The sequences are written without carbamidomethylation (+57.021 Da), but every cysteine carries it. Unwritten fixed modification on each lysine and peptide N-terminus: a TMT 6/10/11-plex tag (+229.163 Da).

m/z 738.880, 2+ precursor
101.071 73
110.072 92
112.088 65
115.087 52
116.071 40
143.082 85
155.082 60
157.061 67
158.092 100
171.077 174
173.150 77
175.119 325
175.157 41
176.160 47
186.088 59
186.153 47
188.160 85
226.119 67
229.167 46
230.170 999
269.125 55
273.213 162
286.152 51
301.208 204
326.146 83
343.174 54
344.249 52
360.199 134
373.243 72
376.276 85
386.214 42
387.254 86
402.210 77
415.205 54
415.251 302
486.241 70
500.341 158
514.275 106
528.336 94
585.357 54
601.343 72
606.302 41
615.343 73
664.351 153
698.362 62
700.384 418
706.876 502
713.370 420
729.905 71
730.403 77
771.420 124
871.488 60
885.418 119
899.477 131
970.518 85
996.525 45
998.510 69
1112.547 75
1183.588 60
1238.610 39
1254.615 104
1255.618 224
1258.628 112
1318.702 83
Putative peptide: ANIGDAQAM[Oxidation]GQR
Posterior probability: 0.99
Modifications: oxidation on M9
Molecular formula: C56[13C]4H102N19[15N]O21S
Share of listed intensity explained: 64%
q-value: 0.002
Species: Mus musculus
Precursor neutral mass: 1475.745 Da
Peaks accounted for: 230.170 tag ion | 706.876 parent-CH4SO++ | 713.370 y7-CH4SO | 700.384 b5 | 175.119 y1 | 415.251 b2 | 301.208 b1 | 273.213 a1 | 500.341 a3 | 360.199 y3 | 899.477 b7 | 771.420 b6 | 885.418 y9-CH4SO | 514.275 y5-CH4SO | 158.092 y1-NH3 | 528.336 b3 | 387.254 a2 | 970.518 b8 | 1112.547 y11-CH4SO | 101.071 Imm-Q | 998.510 y10-CH4SO | 112.088 Imm-R-NH3 | 871.488 a7 | 585.357 b4 | 343.174 y3-NH3 | 286.152 y2-NH3

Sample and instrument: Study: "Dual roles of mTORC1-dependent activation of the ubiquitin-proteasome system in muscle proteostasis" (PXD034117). Origin (species): Mus musculus. Sample conditions: material: skeletal muscle. Proteins were subjected to digestion with trypsin. These spectra were measured on Q Exactive HF.